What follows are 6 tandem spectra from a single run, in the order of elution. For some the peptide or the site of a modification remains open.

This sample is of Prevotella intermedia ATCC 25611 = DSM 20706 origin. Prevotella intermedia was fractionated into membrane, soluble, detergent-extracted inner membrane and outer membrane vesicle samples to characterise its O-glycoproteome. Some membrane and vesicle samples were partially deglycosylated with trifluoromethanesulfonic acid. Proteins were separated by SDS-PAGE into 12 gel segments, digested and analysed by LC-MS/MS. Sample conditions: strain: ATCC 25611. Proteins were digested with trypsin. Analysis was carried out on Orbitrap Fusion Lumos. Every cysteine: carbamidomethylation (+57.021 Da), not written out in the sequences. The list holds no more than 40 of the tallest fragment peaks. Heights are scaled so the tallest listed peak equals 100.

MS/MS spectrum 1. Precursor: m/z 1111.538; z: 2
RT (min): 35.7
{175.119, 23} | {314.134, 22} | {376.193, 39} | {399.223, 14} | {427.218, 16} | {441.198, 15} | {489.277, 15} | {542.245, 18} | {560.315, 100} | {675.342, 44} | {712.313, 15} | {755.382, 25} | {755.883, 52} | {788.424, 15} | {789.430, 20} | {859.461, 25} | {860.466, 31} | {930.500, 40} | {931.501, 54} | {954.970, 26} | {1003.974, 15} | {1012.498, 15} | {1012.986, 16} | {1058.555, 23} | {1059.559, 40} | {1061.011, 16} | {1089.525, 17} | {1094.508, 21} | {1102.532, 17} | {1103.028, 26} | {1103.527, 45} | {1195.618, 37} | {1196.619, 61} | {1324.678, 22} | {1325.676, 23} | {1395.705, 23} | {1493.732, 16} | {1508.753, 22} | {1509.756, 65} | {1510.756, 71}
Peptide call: TPDLDATNAQHQAALDALNSR 75%
Observed mass: 2221.061 Da
Assignments: y1 at 175.119, b3 at 314.134, y3 at 376.193, a4 at 399.223, b4 at 427.218, PDLD internal at 441.198, y4 at 489.277, b5 at 542.245, y5 at 560.315, y6 at 675.342, y7 at 788.424, y8 at 859.461, y9 at 930.500, y18(2+) at 954.970, y19-NH3(2+) at 1003.974, y19(2+) at 1012.498, y10 at 1058.555, y20(2+) at 1061.011, prec-H2O(2+) at 1102.532, prec-NH3(2+) at 1103.028, prec-NH3(2+) M+1 at 1103.527, y11 at 1195.618, y14 at 1508.753

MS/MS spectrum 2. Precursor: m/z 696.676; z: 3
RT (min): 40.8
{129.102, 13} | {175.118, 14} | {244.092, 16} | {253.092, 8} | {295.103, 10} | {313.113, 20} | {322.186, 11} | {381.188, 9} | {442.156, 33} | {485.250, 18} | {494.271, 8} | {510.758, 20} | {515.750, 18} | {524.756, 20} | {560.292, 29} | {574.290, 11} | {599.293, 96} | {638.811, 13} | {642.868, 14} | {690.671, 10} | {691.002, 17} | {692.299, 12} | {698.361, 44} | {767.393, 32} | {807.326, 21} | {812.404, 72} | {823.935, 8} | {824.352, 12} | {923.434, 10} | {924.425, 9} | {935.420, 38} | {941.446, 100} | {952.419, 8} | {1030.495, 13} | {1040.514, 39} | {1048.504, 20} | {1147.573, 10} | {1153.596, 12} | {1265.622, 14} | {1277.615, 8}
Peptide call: (-18.01)-ESNELHDKLVENVNYFR 75%
Observed mass: 2087.006 Da
Assignments: y1 at 175.118, NE internal at 244.092, HD internal at 253.092, b3-H2O at 295.103, b3 at 313.113, y2 at 322.186, HDK internal at 381.188, b4 at 442.156, y3 at 485.250, LHDK internal at 494.271, b9-H2O(2+) at 515.750, b9(2+) at 524.756, b10(2+) at 574.290, y4 at 599.293, b11(2+) at 638.811, prec-H2O(3+) at 690.671, prec-NH3(3+) at 691.002, b6 at 692.299, y5 at 698.361, y12(2+) at 767.393, b7 at 807.326, y6 at 812.404, y13(2+) at 823.935, y7-H2O at 923.434, y7-NH3 at 924.425, b8 at 935.420, y7 at 941.446, b9-H2O at 1030.495, y8 at 1040.514, b9 at 1048.504, b10 at 1147.573, y9 at 1153.596

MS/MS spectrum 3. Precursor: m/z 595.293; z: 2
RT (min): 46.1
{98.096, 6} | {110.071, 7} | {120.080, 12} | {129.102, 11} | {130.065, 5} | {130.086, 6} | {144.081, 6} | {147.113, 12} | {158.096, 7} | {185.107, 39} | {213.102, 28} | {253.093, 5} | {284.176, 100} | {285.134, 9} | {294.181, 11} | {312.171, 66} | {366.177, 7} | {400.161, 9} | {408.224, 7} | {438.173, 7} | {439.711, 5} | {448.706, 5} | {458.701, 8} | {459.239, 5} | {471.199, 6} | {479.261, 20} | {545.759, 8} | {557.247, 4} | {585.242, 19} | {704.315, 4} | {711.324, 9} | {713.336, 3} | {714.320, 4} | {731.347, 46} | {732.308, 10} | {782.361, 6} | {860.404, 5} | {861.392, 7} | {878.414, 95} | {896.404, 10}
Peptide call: (+26.02)-VWFHDANFK 50%
Observed mass: 1188.571 Da
Assignments: a1 at 98.096, immonium H at 110.071, immonium F at 120.080, y1-H2O at 129.102, y1-NH3 at 130.086, y1 at 147.113, HD internal at 253.093, a2 at 284.176, FH internal at 285.134, y2 at 294.181, b2 at 312.171, y6(2+) at 366.177, FHD internal at 400.161, y3 at 408.224, HDAN internal at 438.173, y7(2+) at 439.711, b7(2+) at 448.706, b3 at 459.239, FHDA internal at 471.199, y4 at 479.261, b5 at 711.324, y6-H2O at 713.336, y6-NH3 at 714.320, y6 at 731.347, b6 at 782.361, y7-H2O at 860.404, y7-NH3 at 861.392, y7 at 878.414, b7 at 896.404

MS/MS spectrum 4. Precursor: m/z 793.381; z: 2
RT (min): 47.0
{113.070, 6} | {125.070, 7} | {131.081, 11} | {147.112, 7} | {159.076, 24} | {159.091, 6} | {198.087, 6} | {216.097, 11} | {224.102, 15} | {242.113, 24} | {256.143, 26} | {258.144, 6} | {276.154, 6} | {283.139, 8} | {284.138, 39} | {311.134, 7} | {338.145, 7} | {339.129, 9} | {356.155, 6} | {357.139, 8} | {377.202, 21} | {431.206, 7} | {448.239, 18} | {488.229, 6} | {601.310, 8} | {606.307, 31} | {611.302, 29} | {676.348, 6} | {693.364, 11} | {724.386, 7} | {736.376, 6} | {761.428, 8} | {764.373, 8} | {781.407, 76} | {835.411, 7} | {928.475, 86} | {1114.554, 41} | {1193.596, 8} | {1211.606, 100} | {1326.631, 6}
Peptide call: GTTN(+0.98)PWFGLYATEK 95%
Modified residues: deamidation on N4
Backbone bonds with an ion: 12 of 13
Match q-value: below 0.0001
Observed mass: 1584.747 Da
Assignments: a2 at 131.081, y1 at 147.112, b2 at 159.076, immonium W at 159.091, b3-H2O at 242.113, PW-CO internal at 256.143, y2-H2O at 258.144, y2 at 276.154, PW internal at 284.138, b4-H2O at 357.139, y3 at 377.202, PWF internal at 431.206, y4 at 448.239, PWFG internal at 488.229, PWFGL internal at 601.310, y10(2+) at 606.307, y5 at 611.302, y6 at 724.386, y7-NH3 at 764.373, y7 at 781.407, y8 at 928.475, y9 at 1114.554, y10-H2O at 1193.596, y10 at 1211.606, y11 at 1326.631

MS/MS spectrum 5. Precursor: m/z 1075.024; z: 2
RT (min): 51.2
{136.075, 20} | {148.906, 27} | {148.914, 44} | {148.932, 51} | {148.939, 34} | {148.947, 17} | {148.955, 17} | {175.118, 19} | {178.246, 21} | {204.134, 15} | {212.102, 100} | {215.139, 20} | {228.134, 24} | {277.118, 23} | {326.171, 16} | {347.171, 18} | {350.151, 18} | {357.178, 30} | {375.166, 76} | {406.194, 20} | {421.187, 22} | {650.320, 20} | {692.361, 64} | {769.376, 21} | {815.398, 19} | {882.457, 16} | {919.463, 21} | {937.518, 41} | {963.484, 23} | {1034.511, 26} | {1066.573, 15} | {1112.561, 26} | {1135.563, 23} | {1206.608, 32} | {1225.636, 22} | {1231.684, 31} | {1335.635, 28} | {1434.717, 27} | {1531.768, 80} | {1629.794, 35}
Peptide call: LNEYANSMITFATPGDYIK with an M+1 precursor 65%; alternatively LNEYAN(+0.98)SMITFATPGDYIK 10%
Either deamidation, or the instrument picked a heavier isotope.
Observed mass: 2148.033 Da (M+1 peak)
Assignments (top candidate): immonium Y at 136.075, b2 at 228.134, b3 at 357.178, y6 at 692.361, y10 at 1112.561, y11 at 1225.636

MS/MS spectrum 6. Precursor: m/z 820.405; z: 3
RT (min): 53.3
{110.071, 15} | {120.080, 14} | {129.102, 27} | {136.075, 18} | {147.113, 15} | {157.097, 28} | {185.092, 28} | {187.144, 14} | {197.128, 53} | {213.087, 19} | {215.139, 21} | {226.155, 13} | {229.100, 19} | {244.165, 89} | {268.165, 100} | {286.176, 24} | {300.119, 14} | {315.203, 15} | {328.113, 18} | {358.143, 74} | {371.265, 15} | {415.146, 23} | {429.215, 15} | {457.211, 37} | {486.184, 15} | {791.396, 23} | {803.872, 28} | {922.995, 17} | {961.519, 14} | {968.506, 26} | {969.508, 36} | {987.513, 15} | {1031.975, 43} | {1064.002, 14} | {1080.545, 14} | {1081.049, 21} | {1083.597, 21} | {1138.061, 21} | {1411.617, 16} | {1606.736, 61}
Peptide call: SPDDAETTKFFHIFYELTAPK with an M+2 precursor 90%
Modified residues: none
Backbone bonds with an ion: 8 of 20
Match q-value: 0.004
Observed mass: 2458.193 Da (M+2 peak)
Assignments: immonium H at 110.071, immonium F at 120.080, y1-H2O at 129.102, immonium Y at 136.075, y1 at 147.113, a2 at 157.097, b2 at 185.092, y2-H2O at 226.155, y2 at 244.165, LTA-H2O internal at 268.165, LTA internal at 286.176, b3 at 300.119, y3 at 315.203, PDD internal at 328.113, b4 at 415.146, b5 at 486.184, y8 at 968.506, y8 M+1 at 969.508